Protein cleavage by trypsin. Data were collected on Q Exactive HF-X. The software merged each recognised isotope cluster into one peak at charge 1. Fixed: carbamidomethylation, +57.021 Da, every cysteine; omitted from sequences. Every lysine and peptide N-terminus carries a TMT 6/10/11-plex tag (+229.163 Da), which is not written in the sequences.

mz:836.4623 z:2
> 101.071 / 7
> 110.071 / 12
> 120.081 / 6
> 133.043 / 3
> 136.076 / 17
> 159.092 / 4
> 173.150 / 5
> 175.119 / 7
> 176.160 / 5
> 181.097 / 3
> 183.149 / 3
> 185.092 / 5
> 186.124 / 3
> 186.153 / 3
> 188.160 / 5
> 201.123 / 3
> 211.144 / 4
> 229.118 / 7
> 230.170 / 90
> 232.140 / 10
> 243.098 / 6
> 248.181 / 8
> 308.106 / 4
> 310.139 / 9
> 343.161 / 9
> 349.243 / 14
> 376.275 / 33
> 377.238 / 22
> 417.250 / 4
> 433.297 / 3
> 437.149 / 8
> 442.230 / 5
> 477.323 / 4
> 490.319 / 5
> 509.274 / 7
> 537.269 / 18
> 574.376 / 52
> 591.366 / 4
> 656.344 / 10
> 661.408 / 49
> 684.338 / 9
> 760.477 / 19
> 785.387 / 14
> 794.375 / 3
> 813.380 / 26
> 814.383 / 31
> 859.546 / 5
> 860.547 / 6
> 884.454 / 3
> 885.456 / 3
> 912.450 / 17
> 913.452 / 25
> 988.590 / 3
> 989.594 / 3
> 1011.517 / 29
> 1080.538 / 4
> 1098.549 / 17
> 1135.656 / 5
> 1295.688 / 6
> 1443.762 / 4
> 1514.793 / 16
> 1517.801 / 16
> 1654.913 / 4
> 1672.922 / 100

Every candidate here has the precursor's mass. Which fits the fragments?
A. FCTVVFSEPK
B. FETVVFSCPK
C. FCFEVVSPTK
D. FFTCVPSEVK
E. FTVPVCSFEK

Choose C, FCFEVVSPTK. Series b and y, matched ions: 5 for A, 3 for B, 16 for C, 5 for D and 3 for E.

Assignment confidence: near certain
Fragment matches: 120.08: imm F | 133.04: imm C(cam) | 185.09: int SP | 201.12: int EV-CO | 229.12: int EV | 230.17: intact tag | 308.11: int CF | 349.24: a1 | 376.28: y1 | 377.24: b1 | 437.15: int CFE | 477.32: y2 | 509.27: a2 | 537.27: b2 | 574.38: y3 | 656.34: a3 | 661.41: y4 | 684.34: b3 | 760.48: y5 | 785.39: a4 | 813.38: b4 | 859.55: y6 | 860.55: y6 isotope | 884.45: a5 | 885.46: a5 isotope | 912.45: b5 | 988.59: y7 | 989.59: y7 isotope | 1011.52: b6 | 1080.54: b7-H2O | 1098.55: b7 | 1135.66: y8 | 1295.69: y9